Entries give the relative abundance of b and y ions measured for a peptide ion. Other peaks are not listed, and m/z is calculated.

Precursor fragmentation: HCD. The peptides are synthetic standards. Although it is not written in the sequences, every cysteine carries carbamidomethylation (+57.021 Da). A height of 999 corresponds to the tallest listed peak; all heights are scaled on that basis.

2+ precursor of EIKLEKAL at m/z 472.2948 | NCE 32
132.102 999 y1
203.139 738 y2
243.134 272 b2
331.234 534 y3
351.231 772 y6^2
371.229 454 b3
406.747 431 b7^2
407.773 238 y7^2
460.277 477 y4
484.313 227 b4
573.361 647 y5
613.356 204 b5
701.456 999 y6
741.451 68 b6
812.488 227 b7
814.540 23 y7

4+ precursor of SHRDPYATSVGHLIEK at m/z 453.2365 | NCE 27
147.113 256 y1
191.103 26 b3^2
225.098 128 b2
248.617 999 b4^2
276.155 154 y2
297.143 179 b5^2
320.195 128 y5^2
348.706 128 y6^2
378.675 333 b6^2
381.199 26 b3
389.239 179 y3
398.240 77 y7^2
414.193 333 b7^2
436.874 256 b12^3
438.907 179 y12^3
441.756 205 y8^2
464.717 179 b8^2
474.569 154 b13^3
492.280 307 y9^2
496.226 307 b4
502.324 256 y4
508.233 179 b9^2
512.264 51 b14^3
527.798 333 y10^2
529.283 154 y14^3
555.278 128 b15^3
574.969 26 y15^3
586.278 179 b11^2
593.279 102 b5
609.330 77 y11^2
639.382 77 y5
654.808 154 b12^2
657.856 230 y12^2
696.404 359 y6
711.350 77 b13^2
756.342 102 b6
795.472 102 y7
827.379 77 b7
882.504 128 y8
983.552 51 y9
1054.589 51 y10

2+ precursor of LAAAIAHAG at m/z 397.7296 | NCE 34
147.076 20 y2
185.128 929 b2
234.632 10 y5^2
256.166 330 b3
270.150 20 y6^2
284.135 999 y3
327.203 160 b4
355.172 470 y4
468.257 210 y5
539.294 230 y6
610.331 340 y7
681.368 200 y8

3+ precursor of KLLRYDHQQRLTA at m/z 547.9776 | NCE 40
191.103 140 y2
242.186 30 b2
304.187 30 y3
395.235 70 b6^2
427.236 150 y7^2
460.288 130 y4
463.764 190 b7^2
511.371 40 b4
527.793 70 b8^2
566.281 50 y9^2
588.346 470 y5
591.823 80 b9^2
644.331 100 y10^2
669.873 60 b10^2
700.873 729 y11^2
716.405 490 y6
757.415 999 y12^2
789.462 290 b6
853.464 559 y7
926.521 130 b7
968.491 70 y8
1131.554 50 y9

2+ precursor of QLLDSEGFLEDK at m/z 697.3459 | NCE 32
147.113 250 y1
242.150 579 b2
262.140 729 y2
355.234 240 b3
391.182 430 y3
470.261 30 b4
504.266 549 y4
651.335 190 y5
708.356 869 y6
837.399 300 y7
890.425 10 b8
924.431 849 y8
1039.458 999 y9
1152.542 889 y10
1247.579 20 b11
1265.626 90 y11

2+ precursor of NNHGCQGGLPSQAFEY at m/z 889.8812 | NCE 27
182.081 30 y1
311.124 80 y2
366.152 30 b3
423.173 20 b4
458.192 80 y3
469.698 10 b9^2
518.225 30 b10^2
529.229 20 y4
561.741 20 b11^2
583.204 40 b5
625.770 100 b12^2
657.288 30 y5
661.289 490 b13^2
711.263 90 b6
734.823 100 b14^2
768.284 50 b7
799.344 60 b15^2
825.306 130 b8
841.373 350 y7
938.390 999 b9
954.457 20 y8
1035.443 30 b10
1122.474 50 b11
1250.533 90 b12
1321.570 150 b13
1468.639 50 b14

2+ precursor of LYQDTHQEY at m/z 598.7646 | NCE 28
182.081 220 y1
277.155 500 b2
311.124 20 y2
405.213 100 b3
439.182 80 y3
443.706 20 b7^2
460.691 130 y7^2
508.228 90 b8^2
520.240 40 b4
542.223 220 y8^2
576.241 170 y4
621.288 20 b5
677.289 230 y5
758.347 30 b6
792.316 519 y6
920.374 999 y7
1015.448 120 b8
1083.438 450 y8

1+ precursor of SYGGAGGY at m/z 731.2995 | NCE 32
182.081 989 y1
239.103 799 y2
251.103 490 b2
296.124 999 y3
308.124 190 b3
365.146 480 b4
367.161 490 y4
424.183 230 y5
436.183 400 b5
481.204 699 y6
550.226 110 b7

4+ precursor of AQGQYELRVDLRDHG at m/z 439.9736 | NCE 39
200.103 270 b2
213.098 400 y2
299.159 999 y5^2
328.125 140 y3
403.883 30 y10^3
458.237 40 y11^3
477.256 40 b12^3
523.275 50 b9^2
540.799 549 y9^2
597.310 649 y5
605.320 450 y10^2
637.330 40 b11^2
686.852 639 y11^2
712.337 140 y6
750.881 40 y12^2
811.406 110 y7

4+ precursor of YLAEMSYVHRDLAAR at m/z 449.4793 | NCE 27
175.119 30 y1
277.155 110 b2
313.182 20 y8^3
317.193 10 y3
348.192 20 b3
351.206 50 y6^2
367.537 20 y9^3
396.548 30 y10^3
419.736 190 y7^2
430.277 60 y4
440.228 110 y11^3
469.270 190 y8^2
477.234 210 b4
483.242 30 y12^3
506.921 200 y13^3
544.616 30 y14^3
545.304 30 y5
550.802 200 y9^2
594.318 669 y10^2
659.838 999 y11^2
724.359 350 y12^2
759.878 170 y13^2

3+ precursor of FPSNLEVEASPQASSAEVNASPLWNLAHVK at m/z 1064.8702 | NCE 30
147.113 135 y1
245.128 27 b2
332.160 27 b3
383.240 216 y3
446.203 54 b4
454.277 162 y4
539.314 162 y9^2
559.287 54 b5
567.361 27 y5
582.830 54 y10^2
618.348 27 y11^2
675.370 54 y12^2
681.404 189 y6
688.330 162 b6
787.398 324 b7
867.484 216 y7
916.441 189 b8
987.478 243 b9
1060.050 135 y20^2
1074.510 513 b10
1077.620 999 y9
1164.652 459 y10
1203.606 135 y23^2
1235.690 270 y11
1253.140 54 y24^2
1317.661 108 y25^2
1349.732 513 y12
1370.659 108 b13
1448.801 162 y13